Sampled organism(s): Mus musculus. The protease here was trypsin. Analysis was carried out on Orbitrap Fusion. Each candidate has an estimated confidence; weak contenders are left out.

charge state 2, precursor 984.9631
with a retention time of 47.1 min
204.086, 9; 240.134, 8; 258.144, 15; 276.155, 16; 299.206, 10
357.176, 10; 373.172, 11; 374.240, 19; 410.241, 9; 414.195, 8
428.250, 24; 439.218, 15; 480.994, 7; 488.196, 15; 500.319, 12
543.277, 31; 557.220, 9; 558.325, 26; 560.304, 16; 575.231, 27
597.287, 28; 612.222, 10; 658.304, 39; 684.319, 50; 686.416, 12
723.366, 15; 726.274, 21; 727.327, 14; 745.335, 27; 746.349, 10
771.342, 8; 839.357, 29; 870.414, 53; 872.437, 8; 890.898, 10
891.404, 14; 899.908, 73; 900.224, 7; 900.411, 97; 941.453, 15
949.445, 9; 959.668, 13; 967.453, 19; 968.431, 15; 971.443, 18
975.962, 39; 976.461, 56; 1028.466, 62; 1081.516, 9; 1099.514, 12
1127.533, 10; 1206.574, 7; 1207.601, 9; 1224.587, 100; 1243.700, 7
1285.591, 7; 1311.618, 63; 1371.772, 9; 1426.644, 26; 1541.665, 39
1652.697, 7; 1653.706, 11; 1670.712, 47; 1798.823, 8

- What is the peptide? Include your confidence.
  AVKEDDSPVGTWSGTYEK (0.99)

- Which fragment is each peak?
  [(1224.587, "y11"), (900.411, "y16²⁺ iso1"), (899.908, "y16²⁺"), (1311.618, "y12"), (1028.466, "y9"), (976.461, "precursor-H2O²⁺ iso1"), (684.319, "y6"), (1670.712, "y15"), (658.304, "b6"), (975.962, "precursor-H2O²⁺"), (1541.665, "y14"), (543.277, "b5"), (597.287, "y5"), (745.335, "b7"), (1426.644, "y13"), (428.250, "b4"), (971.443, "y8"), (276.155, "y2"), (258.144, "y2-H2O"), (941.453, "b9"), (488.196, "KEDD internal"), (439.218, "y3"), (891.404, "y16-H2O²⁺ iso1"), (727.327, "b7-H2O"), (1099.514, "b11"), (1653.706, "y15-H2O iso1"), (373.172, "KED internal"), (1127.533, "y10"), (890.898, "y16-H2O²⁺"), (746.349, "b7 iso1"), (299.206, "b3"), (410.241, "b4-H2O"), (949.445, "y17²⁺"), (1081.516, "b11-H2O"), (771.342, "y14²⁺"), (1798.823, "y16"), (1652.697, "y15-H2O"), (1285.591, "b12"), (1206.574, "y11-H2O")]

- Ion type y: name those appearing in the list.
  y2, y3, y5, y6, y8, y9, y10, y11, y12, y13, y14, y15, y16 and y17.

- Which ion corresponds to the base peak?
  m/z: 1224.587 | Ion: y11 | Description: the last 11 residues (PVGTWSGTYEK), charge 1+

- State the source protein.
  Placenta-expressed transcript 1 protein (Plet1, Q8VEN2), residues 77 to 94.